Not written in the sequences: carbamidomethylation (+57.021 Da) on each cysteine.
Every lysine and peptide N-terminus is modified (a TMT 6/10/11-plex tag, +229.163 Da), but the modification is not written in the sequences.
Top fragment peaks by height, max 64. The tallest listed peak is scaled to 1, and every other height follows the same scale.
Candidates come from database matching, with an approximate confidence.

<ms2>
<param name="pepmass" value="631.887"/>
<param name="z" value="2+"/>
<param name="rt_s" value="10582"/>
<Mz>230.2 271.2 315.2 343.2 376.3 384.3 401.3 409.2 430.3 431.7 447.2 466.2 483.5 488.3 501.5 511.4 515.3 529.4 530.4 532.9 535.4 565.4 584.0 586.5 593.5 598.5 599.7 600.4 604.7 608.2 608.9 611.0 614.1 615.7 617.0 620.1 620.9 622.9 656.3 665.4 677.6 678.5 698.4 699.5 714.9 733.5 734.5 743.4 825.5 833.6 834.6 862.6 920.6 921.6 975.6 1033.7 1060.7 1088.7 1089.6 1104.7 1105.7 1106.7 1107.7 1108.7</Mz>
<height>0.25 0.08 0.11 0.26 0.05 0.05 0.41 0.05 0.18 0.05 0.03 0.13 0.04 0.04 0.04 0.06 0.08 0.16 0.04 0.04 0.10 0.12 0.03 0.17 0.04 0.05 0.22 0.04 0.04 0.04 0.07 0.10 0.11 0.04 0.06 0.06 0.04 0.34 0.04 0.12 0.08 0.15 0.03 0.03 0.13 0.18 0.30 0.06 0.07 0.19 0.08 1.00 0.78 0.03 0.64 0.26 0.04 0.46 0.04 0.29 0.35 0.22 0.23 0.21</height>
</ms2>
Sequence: LSVGFELLR 99%
Mods: only the fixed ones
Elemental formula: C56[13C]4H100N13[15N]O15
Matched intensity: 58%
Backbone bonds with an ion: 8 of 8
Measured neutral mass: 1261.759 Da
Order not shown by the fragments: none
Annotated peaks: 271.2: y2-NH3 | 315.2: a1 | 343.2: b1 | 384.3: y3-NH3 | 401.3: y3 | 430.3: b2 | 501.5: a3 | 511.4: b3-H2O | 529.4: b3 | 586.5: b4 | 622.9: prec-H2O(2+) | 677.6: y5 | 733.5: b5 | 734.5: y6 | 833.6: y7 | 834.6: y7 M+1 | 862.6: b6 | 920.6: y8 | 921.6: y8 M+1 | 975.6: b7 | 1088.7: b8 | 1089.6: b8 M+1

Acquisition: Sample source (organism): Homo sapiens. Experimental condition: run type: fraction series; strain: Jurkat; material: cells; health: T-cell acute lymphoblastic leukemia cell line; time: 4 hours; tmt channels: vehicle (DMSO) x3, ALV1 1 µM, ALV2 1 µM; fraction: 15. The proteins underwent trypsin digestion. Mass spectrometer Orbitrap Fusion Lumos, fragmentation CID. Fragment m/z values are accurate only to about 0.5.